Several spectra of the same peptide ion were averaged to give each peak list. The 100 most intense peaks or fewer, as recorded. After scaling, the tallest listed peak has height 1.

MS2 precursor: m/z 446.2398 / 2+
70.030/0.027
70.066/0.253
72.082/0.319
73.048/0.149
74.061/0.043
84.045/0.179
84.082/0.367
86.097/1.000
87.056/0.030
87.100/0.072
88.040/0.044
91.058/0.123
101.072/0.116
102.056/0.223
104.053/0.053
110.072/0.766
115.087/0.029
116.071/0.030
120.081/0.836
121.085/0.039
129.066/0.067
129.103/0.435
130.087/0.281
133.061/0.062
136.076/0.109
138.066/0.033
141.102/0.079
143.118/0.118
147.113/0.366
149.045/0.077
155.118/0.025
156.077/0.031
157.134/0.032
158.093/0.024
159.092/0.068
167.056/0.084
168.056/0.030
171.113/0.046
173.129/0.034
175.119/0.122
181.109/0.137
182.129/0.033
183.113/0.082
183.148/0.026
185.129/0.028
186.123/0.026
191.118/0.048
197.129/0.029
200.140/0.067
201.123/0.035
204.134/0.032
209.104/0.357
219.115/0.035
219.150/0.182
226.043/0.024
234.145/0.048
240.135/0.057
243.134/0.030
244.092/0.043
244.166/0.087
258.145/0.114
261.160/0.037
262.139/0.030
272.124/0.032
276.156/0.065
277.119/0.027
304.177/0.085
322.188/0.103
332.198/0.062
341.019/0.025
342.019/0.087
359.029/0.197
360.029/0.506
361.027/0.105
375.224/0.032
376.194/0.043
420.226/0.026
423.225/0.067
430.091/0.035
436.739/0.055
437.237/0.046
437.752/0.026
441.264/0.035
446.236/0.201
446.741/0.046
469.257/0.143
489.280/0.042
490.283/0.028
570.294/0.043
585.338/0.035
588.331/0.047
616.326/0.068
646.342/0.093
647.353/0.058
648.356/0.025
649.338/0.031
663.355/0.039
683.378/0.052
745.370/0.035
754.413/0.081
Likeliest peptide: HAIFFEK (prob. 90%); else HALFFEK (prob. 5%)
Monoisotopic mass: 890.4650 Da | Intensity explained: 58% | Order taken from the database: none
Peak labels (first sequence): y1 at 147.113; y2 at 276.156; y3 at 423.225; y4 at 570.294; y5 at 683.378; y6 at 754.413; b2 at 209.104; b3 at 322.188; b4 at 469.257; b5 at 616.326; b6 at 745.370; y1-H2O at 129.103; y1-NH3 at 130.087; y2-H2O at 258.145; b3-H2O at 304.177; a2 at 181.109; a4 at 441.264; a5 at 588.331; precursor²⁺ at 446.236; internal AI-CO at 157.134; internal AI at 185.129; internal IF at 261.160; internal FE at 277.119; internal AIF at 332.198; E-H2O immonium at 84.045; K-NH3 immonium at 84.082; L/I immonium at 86.097; E immonium at 102.056; H immonium at 110.072; F immonium at 120.081; L/I immonium isotope at 87.100; F immonium isotope at 121.085; precursor²⁺ isotope at 446.741

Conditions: Organism(s): Escherichia coli. Fragmentation mode: HCD.